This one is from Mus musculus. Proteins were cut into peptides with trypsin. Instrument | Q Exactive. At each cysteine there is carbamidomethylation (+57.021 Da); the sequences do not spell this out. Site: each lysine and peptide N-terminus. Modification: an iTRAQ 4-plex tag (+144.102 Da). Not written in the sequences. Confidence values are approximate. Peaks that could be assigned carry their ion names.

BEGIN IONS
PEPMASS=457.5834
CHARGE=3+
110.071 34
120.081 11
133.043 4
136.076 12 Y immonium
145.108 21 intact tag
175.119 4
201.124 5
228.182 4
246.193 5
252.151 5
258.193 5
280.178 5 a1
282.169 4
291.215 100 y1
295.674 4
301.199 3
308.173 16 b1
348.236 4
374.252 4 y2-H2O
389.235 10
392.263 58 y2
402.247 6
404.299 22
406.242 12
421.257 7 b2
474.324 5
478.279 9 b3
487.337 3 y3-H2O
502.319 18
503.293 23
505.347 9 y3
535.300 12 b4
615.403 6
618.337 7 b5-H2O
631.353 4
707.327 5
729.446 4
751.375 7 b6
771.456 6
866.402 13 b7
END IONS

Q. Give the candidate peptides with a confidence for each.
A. YLGGTDDLTK, probability 99%

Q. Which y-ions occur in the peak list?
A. y1, y2 and y3.

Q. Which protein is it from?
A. Carboxylesterase 1D (Ces1d, Q8VCT4), residues 401 to 410.